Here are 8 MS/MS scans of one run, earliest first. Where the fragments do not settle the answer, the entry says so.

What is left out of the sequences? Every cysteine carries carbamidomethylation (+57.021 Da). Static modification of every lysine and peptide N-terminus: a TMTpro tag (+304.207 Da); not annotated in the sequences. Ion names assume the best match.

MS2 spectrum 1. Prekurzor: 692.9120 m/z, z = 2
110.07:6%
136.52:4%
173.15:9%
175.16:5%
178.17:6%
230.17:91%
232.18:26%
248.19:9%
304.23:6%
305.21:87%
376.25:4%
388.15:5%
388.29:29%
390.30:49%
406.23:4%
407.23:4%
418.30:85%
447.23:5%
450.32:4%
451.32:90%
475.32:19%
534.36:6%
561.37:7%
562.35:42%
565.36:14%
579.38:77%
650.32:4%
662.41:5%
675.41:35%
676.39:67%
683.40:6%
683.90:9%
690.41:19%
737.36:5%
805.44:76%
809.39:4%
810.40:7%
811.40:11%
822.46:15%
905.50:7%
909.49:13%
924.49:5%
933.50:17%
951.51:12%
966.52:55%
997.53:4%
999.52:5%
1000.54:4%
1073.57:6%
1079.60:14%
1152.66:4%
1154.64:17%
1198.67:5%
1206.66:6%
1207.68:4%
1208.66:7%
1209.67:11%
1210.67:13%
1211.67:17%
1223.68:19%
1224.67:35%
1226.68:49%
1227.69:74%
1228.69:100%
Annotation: 451.32 is y1 +K, 579.38 is y2 +Q, 822.46 is y4 +QD, 909.49 is y5 +S, 966.52 is y6 +G, 418.30 is b1 +I, 475.32 is b2 +G, 562.35 is b3 +S, 690.41 is b4 +Q, 805.44 is b5 +D, 933.50 is b6 +Q, 561.37 is y2-H2O, 676.39 is y3-H2O, 390.30 is a1, 534.36 is a3, 662.41 is a4, 905.50 is a6, 683.40 is prec-H2O++, 683.90 is prec-NH3++, 388.15 is int(GSQD), 305.21 is cleaved tag
Candidate: IGSQDQK selected as M+1
P(correct): 99%
PTMs: only the fixed ones; Theoretical neutral mass: 1382.8015 Da; Share of listed intensity explained: 52%; Order not fixed by the main ion series: none

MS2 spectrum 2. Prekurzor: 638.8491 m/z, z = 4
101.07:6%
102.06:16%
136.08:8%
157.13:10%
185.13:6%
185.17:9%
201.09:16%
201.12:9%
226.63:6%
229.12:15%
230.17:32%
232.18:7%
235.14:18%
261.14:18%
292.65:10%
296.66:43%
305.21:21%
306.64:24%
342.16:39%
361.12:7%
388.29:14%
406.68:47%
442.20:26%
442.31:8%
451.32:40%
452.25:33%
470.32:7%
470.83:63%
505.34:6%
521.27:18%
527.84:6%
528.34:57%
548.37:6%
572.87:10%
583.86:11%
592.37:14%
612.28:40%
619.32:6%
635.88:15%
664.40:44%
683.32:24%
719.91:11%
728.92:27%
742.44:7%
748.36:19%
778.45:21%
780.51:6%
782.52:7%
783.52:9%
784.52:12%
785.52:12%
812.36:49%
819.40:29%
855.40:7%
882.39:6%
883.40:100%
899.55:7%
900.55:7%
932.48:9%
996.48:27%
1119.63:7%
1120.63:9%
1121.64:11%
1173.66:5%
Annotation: 451.32 is y1 +K, 442.31 is y2++ +K, 470.83 is y3++ +G, 528.34 is y4++ +N[Deamidated], 592.37 is y5++ +Q, 635.88 is y6++ +S, 664.40 is y7++ +G, 728.92 is y8++ +E, 778.45 is y9++ +V, 452.25 is b1 +M[Oxidation], 612.28 is b2 +C, 683.32 is b3 +A, 812.36 is b4 +E, 883.40 is b5 +A, 996.48 is b6 +I, 583.86 is y5-NH3++, 719.91 is y8-H2O++, 619.32 is b3-CH4SO, 748.36 is b4-CH4SO, 819.40 is b5-CH4SO, 932.48 is b6-CH4SO, 855.40 is a5, 157.13 is int(AI-CO), 185.13 is int(AI), 201.09 is int(AE), 201.12 is int(VE-CO), 229.12 is int(VE), 361.12 is int(CAE), 101.07 is Q immonium, 102.06 is E immonium, 305.21 is cleaved tag
Candidate: M[Oxidation]CAEAIVEGSQN[Deamidated]GKK selected as M+1
P(correct): 90%
PTMs: oxidation on M1 and deamidation on N12; Theoretical neutral mass: 2550.3603 Da; Share of listed intensity explained: 62%; Order not fixed by the main ion series: none

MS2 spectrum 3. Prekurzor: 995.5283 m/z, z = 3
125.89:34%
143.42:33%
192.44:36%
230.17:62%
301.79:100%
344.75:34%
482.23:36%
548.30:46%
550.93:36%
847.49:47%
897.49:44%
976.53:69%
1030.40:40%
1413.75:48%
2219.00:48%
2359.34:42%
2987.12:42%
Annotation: 897.49 is y5, 548.30 is b3 +GAD, 847.49 is b6 +SVL, 976.53 is b7 +E
Candidate: GADSVLEVNKADYDACNTK selected as M+2
P(correct): 55%

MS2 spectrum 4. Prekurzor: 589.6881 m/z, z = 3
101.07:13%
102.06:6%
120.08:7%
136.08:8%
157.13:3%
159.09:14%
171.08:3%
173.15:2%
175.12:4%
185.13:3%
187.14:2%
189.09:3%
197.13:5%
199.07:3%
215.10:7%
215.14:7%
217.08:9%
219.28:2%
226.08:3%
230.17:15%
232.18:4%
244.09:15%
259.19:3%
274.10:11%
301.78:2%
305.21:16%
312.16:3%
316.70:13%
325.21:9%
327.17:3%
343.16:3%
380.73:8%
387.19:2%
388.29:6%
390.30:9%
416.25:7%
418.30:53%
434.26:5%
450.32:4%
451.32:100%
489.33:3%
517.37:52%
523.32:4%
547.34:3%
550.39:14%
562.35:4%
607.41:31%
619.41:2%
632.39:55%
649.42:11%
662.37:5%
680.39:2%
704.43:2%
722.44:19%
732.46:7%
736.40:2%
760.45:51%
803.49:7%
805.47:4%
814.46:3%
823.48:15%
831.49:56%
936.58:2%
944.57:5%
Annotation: 451.32 is y1 +K, 550.39 is y2 +V, 607.41 is y3 +G, 722.44 is y4 +N[Deamidated], 823.48 is y5 +T, 418.30 is b1 +L, 517.37 is b2 +V, 632.39 is b3 +D, 760.45 is b4 +Q, 831.49 is b5 +A, 944.57 is b6 +L, 704.43 is y4-H2O, 805.47 is y5-H2O, 814.46 is b5-NH3, 390.30 is a1, 732.46 is a4, 803.49 is a5, 157.13 is int(AL-CO), 185.13 is int(AL), 187.14 is int(LT-CO), 189.09 is int(TN[Deamidated]-CO), 197.13 is int(LT-H2O), 199.07 is int(TN[Deamidated]-H2O), 215.10 is int(VD), 215.14 is int(LT), 217.08 is int(TN[Deamidated]), 244.09 is int(DQ), 274.10 is int(TN[Deamidated]G), 343.16 is int(VDQ), 387.19 is int(LTN[Deamidated]G), 101.07 is Q immonium, 305.21 is cleaved tag
Candidate: LVDQALTN[Deamidated]GVK
P(correct): 99%
PTMs: deamidation on N8; Theoretical neutral mass: 1766.0435 Da; Share of listed intensity explained: 78%; Order not fixed by the main ion series: none

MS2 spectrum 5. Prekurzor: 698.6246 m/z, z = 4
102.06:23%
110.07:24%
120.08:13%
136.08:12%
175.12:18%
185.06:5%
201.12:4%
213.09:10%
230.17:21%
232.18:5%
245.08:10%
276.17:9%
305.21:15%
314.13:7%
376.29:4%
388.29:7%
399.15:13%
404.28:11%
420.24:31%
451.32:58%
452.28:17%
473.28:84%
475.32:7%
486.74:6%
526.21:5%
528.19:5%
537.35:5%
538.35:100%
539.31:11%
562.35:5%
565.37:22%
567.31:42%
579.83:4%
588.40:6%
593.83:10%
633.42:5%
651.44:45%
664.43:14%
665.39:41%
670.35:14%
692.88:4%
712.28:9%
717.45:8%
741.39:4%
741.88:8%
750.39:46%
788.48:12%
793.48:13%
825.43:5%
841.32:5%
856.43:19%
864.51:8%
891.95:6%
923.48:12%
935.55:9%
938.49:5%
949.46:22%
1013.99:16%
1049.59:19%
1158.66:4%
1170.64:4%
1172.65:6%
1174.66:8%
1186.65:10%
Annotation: 451.32 is y1 +K, 538.35 is y2 +S, 651.44 is y3 +L, 452.28 is b1 +F, 565.37 is b2 +I, 664.43 is b3 +V, 793.48 is b4 +E, 864.51 is b5 +A, 935.55 is b6 +A, 1049.59 is b7 +N, 1186.65 is b8 +H, 593.83 is b8++, 692.88 is b10++ +PT, 750.39 is b11++ +D, 856.43 is b13++ +PD, 891.95 is b14++ +A, 949.46 is b15++ +D, 1013.99 is b16++ +E, 633.42 is y3-H2O, 741.39 is b11-H2O++, 741.88 is b11-NH3++, 1158.66 is a8, 201.12 is int(LS), 213.09 is int(DP), 245.08 is int(DE), 314.13 is int(PTD), 399.15 is int(DPDA), 526.21 is int(PTDPD), 528.19 is int(PDADE), 102.06 is E immonium, 110.07 is H immonium, 120.08 is F immonium, 305.21 is cleaved tag
Candidate: FIVEAANHPTDPDADEILSK selected as M+1
P(correct): 99%
PTMs: only the fixed ones; Theoretical neutral mass: 2789.4733 Da; Share of listed intensity explained: 58%; Order not fixed by the main ion series: P9-T10, P12-D13

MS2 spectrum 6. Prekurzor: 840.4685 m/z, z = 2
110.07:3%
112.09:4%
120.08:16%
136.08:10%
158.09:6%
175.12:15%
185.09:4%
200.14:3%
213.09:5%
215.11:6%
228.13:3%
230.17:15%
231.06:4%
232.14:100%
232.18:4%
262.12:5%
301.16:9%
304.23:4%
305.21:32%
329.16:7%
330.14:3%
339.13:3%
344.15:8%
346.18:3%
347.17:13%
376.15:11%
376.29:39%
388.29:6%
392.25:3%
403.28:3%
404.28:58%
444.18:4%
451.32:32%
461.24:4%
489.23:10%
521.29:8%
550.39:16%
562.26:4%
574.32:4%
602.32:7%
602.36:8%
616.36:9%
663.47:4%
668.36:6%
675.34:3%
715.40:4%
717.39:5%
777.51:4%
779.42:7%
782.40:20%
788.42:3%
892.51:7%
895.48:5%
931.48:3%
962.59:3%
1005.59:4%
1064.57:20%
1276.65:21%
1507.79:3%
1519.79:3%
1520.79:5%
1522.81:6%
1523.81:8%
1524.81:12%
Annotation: 175.12 is y1 +R, 232.14 is y2 +G, 347.17 is y3 +N[Deamidated], 562.26 is y5 +TN, 675.34 is y6 +L, 788.42 is y7 +L, 1064.57 is y9 +YL, 1276.65 is y11 +PD, 404.28 is b1 +V, 616.36 is b3 +PD, 779.42 is b4 +Y, 892.51 is b5 +L, 1005.59 is b6 +L, 158.09 is y1-NH3, 215.11 is y2-NH3, 329.16 is y3-H2O, 330.14 is y3-NH3, 444.18 is y4-NH3, 376.29 is a1, 185.09 is int(PD-CO), 213.09 is int(PD), 376.15 is int(PDY), 489.23 is int(PDYL), 602.32 is int(PDYLL), 715.40 is int(PDYLLL), 112.09 is R-NH3 immonium, 136.08 is Y immonium, 305.21 is cleaved tag
Candidate: VPDYLLLTNN[Deamidated]GR
P(correct): 99%
PTMs: deamidation on N10; Theoretical neutral mass: 1678.9215 Da; Share of listed intensity explained: 62%; Order not fixed by the main ion series: P2-D3, T8-N9

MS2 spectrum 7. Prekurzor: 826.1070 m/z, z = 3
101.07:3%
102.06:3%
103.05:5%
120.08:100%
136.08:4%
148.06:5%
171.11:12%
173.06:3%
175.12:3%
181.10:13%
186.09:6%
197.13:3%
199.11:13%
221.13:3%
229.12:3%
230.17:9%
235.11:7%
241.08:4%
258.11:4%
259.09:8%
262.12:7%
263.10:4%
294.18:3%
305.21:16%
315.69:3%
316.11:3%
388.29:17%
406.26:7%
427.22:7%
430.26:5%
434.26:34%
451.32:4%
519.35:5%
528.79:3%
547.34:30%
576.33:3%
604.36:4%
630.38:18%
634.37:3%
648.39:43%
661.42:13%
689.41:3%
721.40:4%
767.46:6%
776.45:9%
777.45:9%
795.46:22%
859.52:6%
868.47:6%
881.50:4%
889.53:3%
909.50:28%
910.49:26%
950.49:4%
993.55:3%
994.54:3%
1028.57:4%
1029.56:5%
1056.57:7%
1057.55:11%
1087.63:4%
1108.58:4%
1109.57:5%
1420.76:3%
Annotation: 148.06 is y1 +E, 994.54 is y6, 1109.57 is y7 +D, 1420.76 is y10 +PTI, 434.26 is b1 +E, 547.34 is b2 +I, 648.39 is b3 +T, 795.46 is b4 +F, 909.50 is b5 +N, 1056.57 is b6 +F, 259.09 is y2-H2O, 316.11 is y3-H2O, 630.38 is b3-H2O, 777.45 is b4-H2O, 406.26 is a1, 519.35 is a2, 767.46 is a4, 881.50 is a5, 1028.57 is a6, 171.11 is int(PT-CO), 173.06 is int(DG), 181.10 is int(PT-H2O), 199.11 is int(PT), 229.12 is int(ID), 262.12 is int(FN), 427.22 is int(PTID), 661.42 is int(IDK), 776.45 is int(DKLD), 859.52 is int(PTIDK), 102.06 is E immonium, 120.08 is F immonium, 305.21 is cleaved tag
Candidate: EITFNFPTIDKLDGQ[Deamidated]E
P(correct): 35%
Runners-up: EITFNFPTIDKLDGQE selected as M+1 15%; EITFN[Deamidated]FPTIDKLDGQE 10%

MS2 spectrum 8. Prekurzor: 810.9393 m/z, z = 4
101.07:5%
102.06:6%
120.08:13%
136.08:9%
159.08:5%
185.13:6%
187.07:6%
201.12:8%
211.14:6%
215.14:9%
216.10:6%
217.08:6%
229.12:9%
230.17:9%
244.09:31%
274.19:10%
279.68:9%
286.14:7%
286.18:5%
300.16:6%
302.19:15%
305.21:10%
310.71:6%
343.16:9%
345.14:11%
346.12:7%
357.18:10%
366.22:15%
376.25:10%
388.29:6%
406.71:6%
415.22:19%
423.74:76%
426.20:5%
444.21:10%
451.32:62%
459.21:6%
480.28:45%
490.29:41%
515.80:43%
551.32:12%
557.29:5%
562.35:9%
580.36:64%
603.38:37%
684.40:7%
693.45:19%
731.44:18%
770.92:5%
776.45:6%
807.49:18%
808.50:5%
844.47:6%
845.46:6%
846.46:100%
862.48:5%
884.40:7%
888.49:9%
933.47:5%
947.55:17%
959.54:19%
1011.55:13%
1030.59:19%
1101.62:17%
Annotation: 451.32 is y1 +K, 580.36 is y2 +E, 693.45 is y3 +L, 807.49 is y4 +N, 1011.55 is y6 +GM[Oxidation], 376.25 is b1 +A, 490.29 is b2 +N, 603.38 is b3 +L, 731.44 is b4 +Q, 846.46 is b5 +D, 959.54 is b6 +L, 1030.59 is b7 +A, 1101.62 is b8 +A, 562.35 is y2-H2O, 947.55 is y6-CH4SO, 159.08 is int(TG), 185.13 is int(LA), 187.07 is int(GE), 201.12 is int(DL-CO), 215.14 is int(LT), 216.10 is int(TGG), 217.08 is int(TD), 229.12 is int(DL), 244.09 is int(QD), 286.14 is int(GEV), 286.18 is int(ALT), 300.16 is int(DLA), 343.16 is int(GGEV), 345.14 is int(TGGE), 346.12 is int(TDE), 357.18 is int(LQD), 459.21 is int(ITDE), 101.07 is Q immonium, 102.06 is E immonium, 305.21 is cleaved tag
Candidate: ANLQDLAALTGGEVITDELGM[Oxidation]NLEK selected as M+1
P(correct): 99%
PTMs: oxidation on M21; Theoretical neutral mass: 3238.7252 Da; Share of listed intensity explained: 62%; Order not fixed by the main ion series: L9-L19, G20-M21

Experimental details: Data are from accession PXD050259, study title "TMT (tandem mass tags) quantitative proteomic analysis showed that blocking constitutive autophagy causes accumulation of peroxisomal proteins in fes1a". Derived from Arabidopsis thaliana. The sample: material: seedlings; medium: MS solid medium. Digestion protease: trypsin. The instrument was Q Exactive HF, and the fragmentation method was HCD.